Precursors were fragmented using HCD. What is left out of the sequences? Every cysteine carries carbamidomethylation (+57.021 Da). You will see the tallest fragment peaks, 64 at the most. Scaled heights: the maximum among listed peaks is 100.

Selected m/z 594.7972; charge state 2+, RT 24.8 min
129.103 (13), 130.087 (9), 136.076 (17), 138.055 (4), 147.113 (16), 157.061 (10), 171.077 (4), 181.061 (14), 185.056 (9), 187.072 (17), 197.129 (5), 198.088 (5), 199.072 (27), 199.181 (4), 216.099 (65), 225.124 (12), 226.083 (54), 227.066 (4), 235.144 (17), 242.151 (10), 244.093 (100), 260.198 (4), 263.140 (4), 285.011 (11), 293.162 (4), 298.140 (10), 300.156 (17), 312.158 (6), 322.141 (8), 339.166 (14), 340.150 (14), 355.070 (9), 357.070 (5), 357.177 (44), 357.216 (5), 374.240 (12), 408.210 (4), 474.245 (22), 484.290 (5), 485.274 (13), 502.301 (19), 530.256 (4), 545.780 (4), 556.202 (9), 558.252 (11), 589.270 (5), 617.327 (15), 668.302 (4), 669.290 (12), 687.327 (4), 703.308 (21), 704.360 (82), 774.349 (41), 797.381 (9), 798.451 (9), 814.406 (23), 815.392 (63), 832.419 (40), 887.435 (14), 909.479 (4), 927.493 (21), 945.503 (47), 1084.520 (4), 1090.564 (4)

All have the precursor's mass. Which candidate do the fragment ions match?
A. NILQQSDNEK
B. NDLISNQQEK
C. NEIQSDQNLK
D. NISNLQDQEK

The answer is C, NEIQSDQNLK. A count of matched b and y ions gives 1 for A, 1 for B, 10 for C and 1 for D.

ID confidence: 99%
Annotated peaks:
| m/z | ion |
|---|---|
| 129.103 | y1-H2O |
| 130.087 | y1-NH3 |
| 147.113 | y1 |
| 216.099 | a2 |
| 226.083 | b2-H2O |
| 227.066 | b2-NH3 |
| 242.151 | int IQ |
| 244.093 | b2 |
| 260.198 | y2 |
| 339.166 | b3-H2O |
| 340.150 | b3-NH3 |
| 357.177 | b3 |
| 357.216 | y3-NH3 |
| 374.240 | y3 |
| 484.290 | y4-H2O |
| 485.274 | y4-NH3 |
| 502.301 | y4 |
| 617.327 | y5 |
| 669.290 | b6-H2O |
| 687.327 | y6-NH3 |
| 704.360 | y6 |
| 814.406 | y7-H2O |
| 815.392 | y7-NH3 |
| 832.419 | y7 |
| 927.493 | y8-H2O |
| 945.503 | y8 |